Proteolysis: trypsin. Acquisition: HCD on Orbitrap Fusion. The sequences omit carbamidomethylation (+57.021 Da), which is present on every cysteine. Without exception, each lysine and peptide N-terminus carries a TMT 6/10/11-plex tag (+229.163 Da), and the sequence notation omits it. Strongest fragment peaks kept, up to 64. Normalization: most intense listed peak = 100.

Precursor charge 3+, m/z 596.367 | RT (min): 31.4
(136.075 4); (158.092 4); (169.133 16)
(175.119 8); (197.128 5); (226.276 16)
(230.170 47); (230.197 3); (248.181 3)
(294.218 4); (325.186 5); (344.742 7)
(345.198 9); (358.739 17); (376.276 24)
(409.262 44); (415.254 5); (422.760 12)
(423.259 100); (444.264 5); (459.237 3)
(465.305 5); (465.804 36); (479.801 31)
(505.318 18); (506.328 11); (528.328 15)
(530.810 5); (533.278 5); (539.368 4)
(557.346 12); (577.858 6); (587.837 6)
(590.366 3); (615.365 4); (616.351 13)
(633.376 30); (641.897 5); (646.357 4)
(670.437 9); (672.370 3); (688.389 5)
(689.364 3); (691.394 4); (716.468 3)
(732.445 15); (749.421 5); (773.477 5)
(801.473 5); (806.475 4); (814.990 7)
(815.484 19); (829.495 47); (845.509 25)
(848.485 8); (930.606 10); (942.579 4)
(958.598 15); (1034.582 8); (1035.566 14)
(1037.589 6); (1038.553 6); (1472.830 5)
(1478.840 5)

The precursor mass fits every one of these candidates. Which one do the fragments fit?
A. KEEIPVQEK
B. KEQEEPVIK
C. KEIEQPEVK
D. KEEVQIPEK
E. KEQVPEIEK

Answer: A
Totals of matched b and y ions: 17 for A, 5 for B, 8 for C, 9 for D and 7 for E.

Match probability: 99%
Explained peaks: 169.133 [PV-CO internal]; 197.128 [PV internal]; 230.170 [tag ion]; 294.218 [b1 2+]; 325.186 [PVQ internal]; 358.739 [b2 2+]; 376.276 [y1]; 415.254 [y5 2+]; 423.259 [b3 2+]; 479.801 [b4 2+]; 505.318 [y2]; 528.328 [b5 2+]; 577.858 [b6 2+]; 590.366 [prec-H2O 3+]; 615.365 [y3-H2O]; 616.351 [y3-NH3]; 633.376 [y3]; 641.897 [b7 2+]; 716.468 [b2]; 732.445 [y4]; 829.495 [y5]; 845.509 [b3]; 930.606 [a4]; 942.579 [y6]; 958.598 [b4]